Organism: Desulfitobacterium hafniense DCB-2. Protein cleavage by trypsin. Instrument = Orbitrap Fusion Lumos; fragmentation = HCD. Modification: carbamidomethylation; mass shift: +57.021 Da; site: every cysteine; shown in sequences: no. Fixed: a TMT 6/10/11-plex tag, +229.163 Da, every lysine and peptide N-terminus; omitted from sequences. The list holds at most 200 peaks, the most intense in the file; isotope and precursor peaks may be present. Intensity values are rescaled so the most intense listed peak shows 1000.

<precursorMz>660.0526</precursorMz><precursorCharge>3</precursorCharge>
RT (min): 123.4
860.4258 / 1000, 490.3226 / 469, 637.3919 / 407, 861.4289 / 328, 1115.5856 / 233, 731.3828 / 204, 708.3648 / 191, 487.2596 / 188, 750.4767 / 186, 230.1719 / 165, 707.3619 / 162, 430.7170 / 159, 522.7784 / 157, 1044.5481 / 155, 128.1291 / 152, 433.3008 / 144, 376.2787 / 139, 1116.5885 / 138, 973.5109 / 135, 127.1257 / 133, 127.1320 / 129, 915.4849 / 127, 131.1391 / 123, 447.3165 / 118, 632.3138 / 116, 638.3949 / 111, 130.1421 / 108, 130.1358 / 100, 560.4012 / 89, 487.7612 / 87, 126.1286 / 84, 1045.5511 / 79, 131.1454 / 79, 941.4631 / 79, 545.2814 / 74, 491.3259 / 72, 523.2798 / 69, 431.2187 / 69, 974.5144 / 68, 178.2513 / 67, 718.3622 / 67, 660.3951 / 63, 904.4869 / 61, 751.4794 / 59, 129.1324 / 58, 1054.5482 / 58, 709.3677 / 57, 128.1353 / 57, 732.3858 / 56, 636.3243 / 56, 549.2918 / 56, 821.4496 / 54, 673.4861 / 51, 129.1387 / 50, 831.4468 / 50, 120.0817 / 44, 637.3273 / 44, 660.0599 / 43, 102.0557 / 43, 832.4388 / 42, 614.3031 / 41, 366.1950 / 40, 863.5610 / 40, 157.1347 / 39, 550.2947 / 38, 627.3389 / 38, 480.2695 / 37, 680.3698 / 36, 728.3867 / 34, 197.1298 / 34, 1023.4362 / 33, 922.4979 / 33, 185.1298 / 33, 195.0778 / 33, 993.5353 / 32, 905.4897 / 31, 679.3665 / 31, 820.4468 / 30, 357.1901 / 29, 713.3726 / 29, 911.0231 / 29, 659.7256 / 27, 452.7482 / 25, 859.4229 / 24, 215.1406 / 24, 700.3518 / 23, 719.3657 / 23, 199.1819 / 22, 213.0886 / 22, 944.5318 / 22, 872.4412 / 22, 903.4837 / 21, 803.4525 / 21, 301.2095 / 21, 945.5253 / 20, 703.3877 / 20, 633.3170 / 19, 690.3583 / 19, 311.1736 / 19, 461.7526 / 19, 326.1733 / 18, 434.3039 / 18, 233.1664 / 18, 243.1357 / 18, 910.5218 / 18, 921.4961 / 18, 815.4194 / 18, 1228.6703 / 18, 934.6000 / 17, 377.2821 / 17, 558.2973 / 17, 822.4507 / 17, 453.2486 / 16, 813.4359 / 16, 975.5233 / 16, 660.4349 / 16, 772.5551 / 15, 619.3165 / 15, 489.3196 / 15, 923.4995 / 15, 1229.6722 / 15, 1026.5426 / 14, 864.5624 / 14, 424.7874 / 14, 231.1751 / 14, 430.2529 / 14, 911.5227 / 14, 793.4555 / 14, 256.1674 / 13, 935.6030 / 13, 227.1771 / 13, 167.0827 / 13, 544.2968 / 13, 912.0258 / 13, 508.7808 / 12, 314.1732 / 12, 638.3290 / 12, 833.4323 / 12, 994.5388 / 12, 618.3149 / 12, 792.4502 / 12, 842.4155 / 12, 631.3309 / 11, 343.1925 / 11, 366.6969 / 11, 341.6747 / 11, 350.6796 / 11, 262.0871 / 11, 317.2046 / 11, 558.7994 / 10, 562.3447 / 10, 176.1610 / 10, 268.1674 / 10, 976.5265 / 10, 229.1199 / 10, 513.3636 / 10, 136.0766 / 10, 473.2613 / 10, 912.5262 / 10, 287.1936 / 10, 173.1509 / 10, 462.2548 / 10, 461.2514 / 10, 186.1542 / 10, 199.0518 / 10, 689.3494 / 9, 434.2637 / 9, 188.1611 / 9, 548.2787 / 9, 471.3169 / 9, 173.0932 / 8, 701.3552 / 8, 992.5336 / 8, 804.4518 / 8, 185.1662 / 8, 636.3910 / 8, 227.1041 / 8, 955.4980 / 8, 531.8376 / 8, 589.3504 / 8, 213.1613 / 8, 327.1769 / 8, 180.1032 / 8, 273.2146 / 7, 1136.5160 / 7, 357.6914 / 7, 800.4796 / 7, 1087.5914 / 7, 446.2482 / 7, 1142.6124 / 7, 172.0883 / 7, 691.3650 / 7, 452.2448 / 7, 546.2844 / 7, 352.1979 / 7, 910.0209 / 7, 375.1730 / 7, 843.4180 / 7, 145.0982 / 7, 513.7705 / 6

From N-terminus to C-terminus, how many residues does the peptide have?
15 residues in total.

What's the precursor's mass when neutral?
Subtract 1.00728 from the m/z and multiply the result by 3: 1977.136 Da.

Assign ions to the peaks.
Imm-E 102.0557
Imm-F 120.0817
reporter 126.1286
reporter 127.1257
reporter 127.1320
reporter 128.1291
reporter 128.1353
reporter 129.1324
reporter 129.1387
reporter 130.1358
reporter 130.1421
reporter 131.1391
reporter 131.1454
int IA-CO 157.1347
int IA 185.1298
int IL-CO 199.1819
int EI-CO 215.1406
int IL 227.1771
int VE 229.1199
intact tag 230.1719
intact tag 13C 231.1751
int EI 243.1357
int IAA 256.1674
a1 273.2146
b1 301.2095
int EIA 314.1732
y1 376.2787
y1 13C 377.2821
b2 430.2529
y2 433.3008
y2 13C 434.3039
y3 490.3226
y3 13C 491.3259
b3 545.2814
b3 13C 546.2844
b4-H2O 614.3031
b4 632.3138
b4 13C 633.3170
y4 637.3919
y4 13C 638.3949
a5 703.3877
b5-H2O 713.3726
b5 731.3828
b5 13C 732.3858
y5 750.4767
y5 13C 751.4794
b6-H2O 842.4155
b6-H2O 13C 843.4180
b6 860.4258
b6 13C 861.4289
y6 863.5610
y6 13C 864.5624
y7 934.6000
y7 13C 935.6030
b7-H2O 955.4980
b7 973.5109
b7 13C 974.5144
b7 13C2 975.5233
b7 13C3 976.5265
b8-H2O 1026.5426
b8 1044.5481
b8 13C 1045.5511
a9 1087.5914
b9 1115.5856
b9 13C 1116.5885
b10 1228.6703
b10 13C 1229.6722

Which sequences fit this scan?
AEDSVEIAAILFGGK, 0.99

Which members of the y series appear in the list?
y1, y2, y3, y4, y5, y6 and y7.

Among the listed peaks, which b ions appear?
b1, b2, b3, b4, b5, b6, b7, b8, b9 and b10.

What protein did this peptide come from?
Glycine betaine methyltransferase (mtgB, Q24SP7), residues 174 to 188.

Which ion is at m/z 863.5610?
The ion at m/z 863.5610 is y6, corresponding to the last 6 residues (ILFGGK), charge 1+.